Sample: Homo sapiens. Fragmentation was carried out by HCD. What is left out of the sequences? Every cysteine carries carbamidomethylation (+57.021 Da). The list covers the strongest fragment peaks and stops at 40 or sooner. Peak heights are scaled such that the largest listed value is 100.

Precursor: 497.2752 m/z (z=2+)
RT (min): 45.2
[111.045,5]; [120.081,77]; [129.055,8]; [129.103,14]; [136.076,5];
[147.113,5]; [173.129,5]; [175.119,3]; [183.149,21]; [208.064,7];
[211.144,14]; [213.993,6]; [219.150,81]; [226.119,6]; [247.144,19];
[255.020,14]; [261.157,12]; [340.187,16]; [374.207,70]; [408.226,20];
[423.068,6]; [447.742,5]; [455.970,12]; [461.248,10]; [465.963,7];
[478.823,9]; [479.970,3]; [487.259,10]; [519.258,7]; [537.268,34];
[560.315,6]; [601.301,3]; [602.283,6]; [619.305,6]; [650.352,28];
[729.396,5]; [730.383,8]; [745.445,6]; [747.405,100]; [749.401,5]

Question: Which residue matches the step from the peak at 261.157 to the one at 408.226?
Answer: The residue mass of phenylalanine (F) is 147.068, which matches the gap of 147.069.

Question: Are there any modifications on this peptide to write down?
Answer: No, nothing to report.

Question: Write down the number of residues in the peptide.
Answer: 8 residues in total.

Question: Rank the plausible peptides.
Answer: {"VFPLEFNK": "99%"}

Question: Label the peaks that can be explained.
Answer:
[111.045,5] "none"; [120.081,77] "Imm-F"; [129.055,8] "none"; [129.103,14] "y1-H2O"; [136.076,5] "none";
[147.113,5] "y1"; [173.129,5] "none"; [175.119,3] "none"; [183.149,21] "internal PL-CO"; [208.064,7] "none";
[211.144,14] "internal PL"; [213.993,6] "none"; [219.150,81] "a2"; [226.119,6] "none"; [247.144,19] "b2";
[255.020,14] "none"; [261.157,12] "y2"; [340.187,16] "internal PLE"; [374.207,70] "y6^2+"; [408.226,20] "y3";
[423.068,6] "none"; [447.742,5] "y7^2+"; [455.970,12] "none"; [461.248,10] "none"; [465.963,7] "none";
[478.823,9] "none"; [479.970,3] "none"; [487.259,10] "internal FPLE"; [519.258,7] "y4-H2O"; [537.268,34] "y4";
[560.315,6] "none"; [601.301,3] "internal PLEFN"; [602.283,6] "none"; [619.305,6] "none"; [650.352,28] "y5";
[729.396,5] "y6-H2O"; [730.383,8] "y6-NH3"; [745.445,6] "none"; [747.405,100] "y6"; [749.401,5] "none"